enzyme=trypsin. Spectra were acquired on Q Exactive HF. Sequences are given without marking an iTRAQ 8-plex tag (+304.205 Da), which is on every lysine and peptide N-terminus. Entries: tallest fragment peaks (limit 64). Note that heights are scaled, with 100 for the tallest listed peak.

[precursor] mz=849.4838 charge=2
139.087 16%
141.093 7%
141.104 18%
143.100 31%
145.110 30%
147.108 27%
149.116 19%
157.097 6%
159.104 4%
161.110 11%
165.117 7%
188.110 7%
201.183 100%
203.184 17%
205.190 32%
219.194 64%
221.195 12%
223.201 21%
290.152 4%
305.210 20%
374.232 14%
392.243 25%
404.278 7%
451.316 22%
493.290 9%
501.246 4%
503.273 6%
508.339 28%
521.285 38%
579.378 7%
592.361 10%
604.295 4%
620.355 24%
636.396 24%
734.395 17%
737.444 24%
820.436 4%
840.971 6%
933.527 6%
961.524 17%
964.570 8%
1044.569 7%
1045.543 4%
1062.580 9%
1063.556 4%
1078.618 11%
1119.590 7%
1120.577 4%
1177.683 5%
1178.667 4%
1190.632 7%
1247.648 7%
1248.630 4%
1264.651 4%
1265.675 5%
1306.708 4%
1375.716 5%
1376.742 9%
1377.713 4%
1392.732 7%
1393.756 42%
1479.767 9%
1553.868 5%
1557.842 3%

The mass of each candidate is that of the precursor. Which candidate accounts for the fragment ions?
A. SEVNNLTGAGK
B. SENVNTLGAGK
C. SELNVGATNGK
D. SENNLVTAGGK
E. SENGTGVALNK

Option A, SEVNNLTGAGK.

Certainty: high, 99%
Assigned peaks: tag ion (305.210), b1 (392.243), y1 (451.316), a2 (493.290), b2-H2O (503.273), y2 (508.339), b2 (521.285), y3 (579.378), a3 (592.361), b3 (620.355), y4 (636.396), b4 (734.395), y5 (737.444), precursor-NH3 2+ (840.971), a6 (933.527), b6 (961.524), y7 (964.570), b7-H2O (1044.569), b7-NH3 (1045.543), b7 (1062.580), y8 (1078.618), b8 (1119.590), y9 (1177.683), b9 (1190.632), b10 (1247.648), y10 (1306.708)